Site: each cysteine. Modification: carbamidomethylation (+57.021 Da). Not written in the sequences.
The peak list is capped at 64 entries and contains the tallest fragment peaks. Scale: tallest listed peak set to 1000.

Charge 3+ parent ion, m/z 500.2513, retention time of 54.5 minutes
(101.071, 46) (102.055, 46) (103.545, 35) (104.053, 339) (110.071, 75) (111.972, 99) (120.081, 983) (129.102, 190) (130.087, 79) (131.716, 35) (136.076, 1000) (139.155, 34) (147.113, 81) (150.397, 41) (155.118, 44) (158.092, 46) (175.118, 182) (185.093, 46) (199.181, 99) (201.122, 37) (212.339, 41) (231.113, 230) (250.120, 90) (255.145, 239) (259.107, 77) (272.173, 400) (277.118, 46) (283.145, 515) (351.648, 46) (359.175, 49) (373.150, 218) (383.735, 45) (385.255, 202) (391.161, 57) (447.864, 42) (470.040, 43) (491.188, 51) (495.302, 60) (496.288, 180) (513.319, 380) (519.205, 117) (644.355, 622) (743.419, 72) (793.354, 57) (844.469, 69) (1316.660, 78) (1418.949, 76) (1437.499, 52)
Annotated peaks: 101.071 is imm(Q); 102.055 is a1; 104.053 is imm(M); 120.081 is imm(F); 136.076 is imm(Y); 158.092 is y1-NH3; 175.118 is y1; 201.122 is int. TV; 255.145 is y2-NH3; 259.107 is b2-H2O; 272.173 is y2; 277.118 is b2; 359.175 is int. VMQ; 373.150 is b3-H2O; 385.255 is y3; 391.161 is b3; 495.302 is y4-H2O; 496.288 is y4-NH3; 644.355 is y5; 743.419 is y6; 844.469 is y7
Best match: EFNYTTVMQIPR
Chance of being right: 99%
Alternatives: none found
Modifications: none; Mass error: +2.3 ppm; Matched intensity: 65%; Bonds covered: 8 of 11; Neutral mass: 1497.732 Da; Order not shown by the fragments: E1-F2, Y4-T5, M8-Q9

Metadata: The sample: organism: Treponema pedis; material: cell pellet. The proteins had been digested by trypsin. Tandem mass spectra were obtained on Q Exactive.